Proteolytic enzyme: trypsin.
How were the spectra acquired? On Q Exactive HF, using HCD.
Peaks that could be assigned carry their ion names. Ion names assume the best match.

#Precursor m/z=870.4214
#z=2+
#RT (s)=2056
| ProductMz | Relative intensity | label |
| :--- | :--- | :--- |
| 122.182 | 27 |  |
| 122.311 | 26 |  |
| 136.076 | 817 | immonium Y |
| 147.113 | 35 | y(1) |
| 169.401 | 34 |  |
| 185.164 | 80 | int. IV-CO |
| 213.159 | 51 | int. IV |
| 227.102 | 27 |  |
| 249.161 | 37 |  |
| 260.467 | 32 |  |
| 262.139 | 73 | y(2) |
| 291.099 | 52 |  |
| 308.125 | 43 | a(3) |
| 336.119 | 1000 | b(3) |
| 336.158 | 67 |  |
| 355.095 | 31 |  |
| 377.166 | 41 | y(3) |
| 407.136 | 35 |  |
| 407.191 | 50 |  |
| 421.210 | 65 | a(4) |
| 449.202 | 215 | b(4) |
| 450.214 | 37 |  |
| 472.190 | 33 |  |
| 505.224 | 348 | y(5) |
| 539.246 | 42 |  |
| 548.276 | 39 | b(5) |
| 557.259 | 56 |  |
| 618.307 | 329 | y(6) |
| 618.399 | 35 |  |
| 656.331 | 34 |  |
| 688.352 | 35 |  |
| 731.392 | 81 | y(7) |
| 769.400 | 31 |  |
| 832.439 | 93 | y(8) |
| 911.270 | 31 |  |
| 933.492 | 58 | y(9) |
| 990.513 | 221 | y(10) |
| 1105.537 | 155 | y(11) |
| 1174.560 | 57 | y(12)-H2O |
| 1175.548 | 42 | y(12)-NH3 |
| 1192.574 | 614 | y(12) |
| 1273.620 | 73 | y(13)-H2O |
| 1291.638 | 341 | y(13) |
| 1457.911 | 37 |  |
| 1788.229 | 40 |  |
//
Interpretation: DGYIVSDGTTILGADDK - secure
Chemical formula: C74H118N18O30; Monoisotopic mass: 1738.8261 Da; Mass error: +1.2 ppm; Bonds covered: 13 of 16